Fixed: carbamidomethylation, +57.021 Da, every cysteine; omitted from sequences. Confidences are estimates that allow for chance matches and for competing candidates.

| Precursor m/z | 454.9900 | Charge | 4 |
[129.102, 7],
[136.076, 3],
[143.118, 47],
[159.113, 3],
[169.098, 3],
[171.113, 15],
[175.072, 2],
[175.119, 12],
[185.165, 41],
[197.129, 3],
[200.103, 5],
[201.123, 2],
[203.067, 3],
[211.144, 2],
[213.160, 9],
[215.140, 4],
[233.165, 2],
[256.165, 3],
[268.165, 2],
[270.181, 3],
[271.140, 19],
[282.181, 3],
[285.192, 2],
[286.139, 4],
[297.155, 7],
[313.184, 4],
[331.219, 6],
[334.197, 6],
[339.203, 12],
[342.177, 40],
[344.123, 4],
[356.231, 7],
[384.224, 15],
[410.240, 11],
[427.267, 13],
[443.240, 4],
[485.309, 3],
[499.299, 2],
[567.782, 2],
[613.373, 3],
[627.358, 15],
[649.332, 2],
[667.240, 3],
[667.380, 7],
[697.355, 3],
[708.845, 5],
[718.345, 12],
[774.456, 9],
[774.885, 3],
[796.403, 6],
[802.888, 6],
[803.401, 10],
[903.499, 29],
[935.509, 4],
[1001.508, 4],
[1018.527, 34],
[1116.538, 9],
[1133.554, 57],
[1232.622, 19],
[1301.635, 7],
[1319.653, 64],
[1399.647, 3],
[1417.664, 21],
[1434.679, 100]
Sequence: VIGLDSVDDESKVERR
P(correct): 99%
Lower-ranked matches: n/a
Monoisotopic mass: 1815.9327 Da
Matched intensity: 64%
Cleavages seen: 11 of 15
Protein match: AMP deaminase (SMACR_00470, A0A8S8ZX47)
Residues whose order the peaks leave open: V1-I2, S11-E14
Ions assigned:
- 1434.679: y12+
- 1319.653: y11+
- 1133.554: y9+
- 143.118: int IG-CO
- 185.165: a2+
- 1018.527: y8+
- 903.499: y7+
- 1417.664: y12-NH3+
- 1232.622: y10+
- 171.113: int IG
- 175.119: y1+
- 213.160: b2+
- 774.456: y6+
- 1301.635: y11-H2O+
- 331.219: y2+
- 708.845: y12-H2O++
- 286.139: int GLD
- 443.240: y3-NH3+
- 1001.508: y8-NH3+
- 203.067: int DS
- 270.181: b3+
- 175.072: int DS-CO

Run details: Sample species: Sordaria macrospora. Experimental condition: strain: R19027 (wild type); genotype: wild type; genome: PRJNA391581; material: mycelium; time: 7 days; medium: BMM liquid medium; method: trypsin digestion, pH 8. The enzyme used for digestion was trypsin.